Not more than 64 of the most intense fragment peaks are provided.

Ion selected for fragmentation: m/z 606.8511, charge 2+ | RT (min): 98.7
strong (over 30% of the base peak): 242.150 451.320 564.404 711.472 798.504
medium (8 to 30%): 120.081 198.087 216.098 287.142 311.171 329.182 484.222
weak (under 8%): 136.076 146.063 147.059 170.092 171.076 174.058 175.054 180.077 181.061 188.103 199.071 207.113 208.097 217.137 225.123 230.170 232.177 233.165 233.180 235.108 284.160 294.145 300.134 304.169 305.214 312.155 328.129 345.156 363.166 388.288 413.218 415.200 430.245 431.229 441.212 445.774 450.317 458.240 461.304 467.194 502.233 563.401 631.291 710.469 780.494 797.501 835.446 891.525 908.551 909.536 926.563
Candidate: [Acetyl]-MLQSFIK[TMTpro] (99%)
PTMs: acetylation on the N-terminus and a TMTpro tag on K7 | Chemical formula: C50[13C]7H94N10[15N]2O14S | Mass error: -2.7 ppm | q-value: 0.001 | Observed mass: 1211.688 Da
Peaks accounted for: [(451.320, "y1 +K[TMTpro]"), (564.404, "y2 +I"), (711.472, "y3 +F"), (798.504, "y4 +S"), (926.563, "y5 +Q"), (174.058, "b1 +[Acetyl]-M"), (287.142, "b2 +L"), (415.200, "b3 +Q"), (502.233, "b4 +S"), (780.494, "y4-H2O"), (908.551, "y5-H2O"), (909.536, "y5-NH3"), (484.222, "b4-H2O"), (631.291, "b5-H2O"), (146.063, "a1"), (188.103, "int. QS-CO"), (198.087, "int. QS-H2O"), (207.113, "int. SF-CO"), (216.098, "int. QS"), (235.108, "int. SF"), (242.150, "int. LQ"), (311.171, "int. LQS-H2O"), (329.182, "int. LQS"), (345.156, "int. QSF-H2O"), (363.166, "int. QSF"), (120.081, "imm. F"), (305.214, "intact tag")]

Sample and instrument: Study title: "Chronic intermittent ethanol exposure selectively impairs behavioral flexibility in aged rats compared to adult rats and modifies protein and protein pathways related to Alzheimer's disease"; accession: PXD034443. The sample was prepared from Rattus norvegicus. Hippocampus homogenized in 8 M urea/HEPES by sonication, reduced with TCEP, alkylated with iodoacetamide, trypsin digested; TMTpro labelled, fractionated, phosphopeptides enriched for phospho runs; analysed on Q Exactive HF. The sample: material: hippocampus; time: young adult (8 weeks old at start); tmt mix: ethanol gavage and water gavage rats; fraction: 12. The protein sample was treated with trypsin for digestion. Instrument = Q Exactive HF.